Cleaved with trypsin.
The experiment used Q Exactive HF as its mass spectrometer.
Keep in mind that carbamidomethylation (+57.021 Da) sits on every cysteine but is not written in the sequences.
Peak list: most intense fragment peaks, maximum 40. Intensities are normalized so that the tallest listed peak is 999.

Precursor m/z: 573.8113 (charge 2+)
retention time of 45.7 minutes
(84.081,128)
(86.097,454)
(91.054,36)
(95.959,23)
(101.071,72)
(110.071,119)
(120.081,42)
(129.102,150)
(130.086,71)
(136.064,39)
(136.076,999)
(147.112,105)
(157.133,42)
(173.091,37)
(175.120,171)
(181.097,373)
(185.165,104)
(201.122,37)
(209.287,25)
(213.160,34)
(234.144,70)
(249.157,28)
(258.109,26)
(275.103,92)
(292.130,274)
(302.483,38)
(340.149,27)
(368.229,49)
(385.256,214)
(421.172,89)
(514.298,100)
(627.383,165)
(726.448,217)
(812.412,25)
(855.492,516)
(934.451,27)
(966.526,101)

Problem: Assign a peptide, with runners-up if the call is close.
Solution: YQEVIEPLR 0.99

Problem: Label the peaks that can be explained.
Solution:
- y1, 175.120
- y3, 385.256
- y4, 514.298
- y5, 627.383
- y6, 726.448
- y7, 855.492
- b2, 292.130
- b3, 421.172
- y3-17, 368.229
- y8-17, 966.526
- b2-17, 275.103
- int VI-28, 185.165
- int VI, 213.160
- int QE, 258.109
- L/I immonium, 86.097
- Q immonium, 101.071
- Y immonium, 136.076